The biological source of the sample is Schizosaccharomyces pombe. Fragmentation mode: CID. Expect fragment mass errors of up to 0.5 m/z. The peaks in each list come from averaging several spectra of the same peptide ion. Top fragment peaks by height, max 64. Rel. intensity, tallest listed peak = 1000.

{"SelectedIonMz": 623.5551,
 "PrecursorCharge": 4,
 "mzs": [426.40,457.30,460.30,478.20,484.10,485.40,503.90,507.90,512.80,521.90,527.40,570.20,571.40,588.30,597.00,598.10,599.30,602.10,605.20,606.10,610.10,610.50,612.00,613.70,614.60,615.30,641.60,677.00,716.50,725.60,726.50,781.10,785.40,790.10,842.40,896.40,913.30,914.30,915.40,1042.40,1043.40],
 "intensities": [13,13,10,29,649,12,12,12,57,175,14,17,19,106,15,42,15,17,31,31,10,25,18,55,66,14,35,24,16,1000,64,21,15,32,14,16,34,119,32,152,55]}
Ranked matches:
* KPAEGDEDAEPASPEVHFEPIVK, probability 90%
PTMs: none
Cleavages seen: 4 of 22
Protein's organism: Schizosaccharomyces pombe
Interpreted peaks: {"484.10": "y13^3", "521.90": "b10^2", "641.60": "y11^2", "677.00": "y12^2", "725.60": "y13^2", "790.10": "y14^2", "913.30": "b9", "1042.40": "b10", "1043.40": "b10 isotope"}